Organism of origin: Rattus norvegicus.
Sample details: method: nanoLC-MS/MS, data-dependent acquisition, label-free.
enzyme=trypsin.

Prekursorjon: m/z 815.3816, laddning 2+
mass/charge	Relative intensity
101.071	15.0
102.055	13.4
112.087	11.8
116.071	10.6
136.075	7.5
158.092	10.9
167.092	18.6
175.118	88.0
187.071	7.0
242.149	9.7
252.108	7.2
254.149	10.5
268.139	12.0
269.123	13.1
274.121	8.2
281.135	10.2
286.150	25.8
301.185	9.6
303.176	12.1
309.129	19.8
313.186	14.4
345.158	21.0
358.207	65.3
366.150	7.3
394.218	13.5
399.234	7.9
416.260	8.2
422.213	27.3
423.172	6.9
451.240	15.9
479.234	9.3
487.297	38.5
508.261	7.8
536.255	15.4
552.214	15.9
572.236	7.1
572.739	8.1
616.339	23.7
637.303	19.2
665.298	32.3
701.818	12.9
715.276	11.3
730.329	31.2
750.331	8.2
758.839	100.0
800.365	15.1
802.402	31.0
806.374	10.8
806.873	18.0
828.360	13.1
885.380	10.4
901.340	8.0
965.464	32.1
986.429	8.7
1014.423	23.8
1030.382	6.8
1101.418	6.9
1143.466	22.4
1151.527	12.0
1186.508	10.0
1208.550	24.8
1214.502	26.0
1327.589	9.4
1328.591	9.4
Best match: IGGH[+57.0215]GGEYGEEALQR (85%)
Mass error: -3.5 ppm
Cleavages seen: 14 of 14
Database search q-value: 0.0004
Peak assignments:
101.071,Imm-Q
102.055,Imm-E
112.087,Imm-R-NH3
136.075,Imm-Y
158.092,y1-NH3+
175.118,y1+
187.071,int GE
242.149,int LQ
252.108,int GH[+57.0215]
286.150,y2-NH3+
303.176,y2+
309.129,int GGH[+57.0215]
313.186,int ALQ
366.150,int GGH[+57.0215]G
394.218,a4+
399.234,y3-NH3+
416.260,y3+
422.213,b4+
451.240,a5+
479.234,b5+
487.297,y4+
508.261,a6+
536.255,b6+
572.236,b11++
572.739,b11++ isotope
616.339,y5+
637.303,a7+
665.298,b7+
701.818,y12++
730.329,y13++
750.331,y14-NH3++
758.839,y14++
800.365,a8+
802.402,y7+
806.374,prec-H2O++
806.873,prec-NH3++
828.360,b8+
885.380,b9+
965.464,y8+
986.429,a10+
1014.423,b10+
1143.466,b11+
1151.527,y10+
1186.508,a12+
1208.550,y11+
1214.502,b12+
1327.589,b13+
1328.591,b13+ isotope